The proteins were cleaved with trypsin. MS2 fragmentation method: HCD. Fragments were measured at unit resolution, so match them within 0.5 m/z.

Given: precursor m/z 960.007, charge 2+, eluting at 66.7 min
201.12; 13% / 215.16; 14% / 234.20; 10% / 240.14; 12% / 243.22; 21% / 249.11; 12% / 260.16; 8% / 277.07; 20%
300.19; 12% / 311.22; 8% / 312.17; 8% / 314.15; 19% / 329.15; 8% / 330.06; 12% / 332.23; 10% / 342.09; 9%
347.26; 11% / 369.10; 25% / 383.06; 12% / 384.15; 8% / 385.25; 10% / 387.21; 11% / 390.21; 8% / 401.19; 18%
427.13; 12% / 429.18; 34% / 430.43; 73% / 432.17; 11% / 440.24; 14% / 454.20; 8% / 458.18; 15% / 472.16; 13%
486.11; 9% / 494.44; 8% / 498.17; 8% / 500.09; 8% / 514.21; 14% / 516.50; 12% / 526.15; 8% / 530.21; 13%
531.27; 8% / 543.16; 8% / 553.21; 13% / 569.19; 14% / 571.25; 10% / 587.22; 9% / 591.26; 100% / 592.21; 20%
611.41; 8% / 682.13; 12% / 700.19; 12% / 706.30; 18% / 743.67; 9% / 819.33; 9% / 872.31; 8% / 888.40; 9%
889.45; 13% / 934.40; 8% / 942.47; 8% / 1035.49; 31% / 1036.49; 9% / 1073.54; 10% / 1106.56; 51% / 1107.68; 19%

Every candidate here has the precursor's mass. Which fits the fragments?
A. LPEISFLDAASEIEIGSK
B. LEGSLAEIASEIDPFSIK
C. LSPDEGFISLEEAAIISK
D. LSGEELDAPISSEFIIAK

Best fit: B
Count the b and y ions that match: 1 for A, 14 for B, 5 for C and 5 for D.

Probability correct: 0.98
Annotation: [(215.16, "a2"), (243.22, "b2 or y2-NH3"), (260.16, "y2"), (300.19, "b3"), (329.15, "y3-H2O"), (347.26, "y3"), (369.10, "b4-H2O"), (387.21, "b4"), (472.16, "a5"), (494.44, "y4"), (500.09, "b5"), (543.16, "a6"), (553.21, "b6-H2O"), (571.25, "b6"), (591.26, "y5"), (592.21, "y5 isotope"), (700.19, "b7"), (706.30, "y6"), (819.33, "y7"), (1035.49, "y9"), (1036.49, "y9 isotope"), (1106.56, "y10"), (1107.68, "y10 isotope")]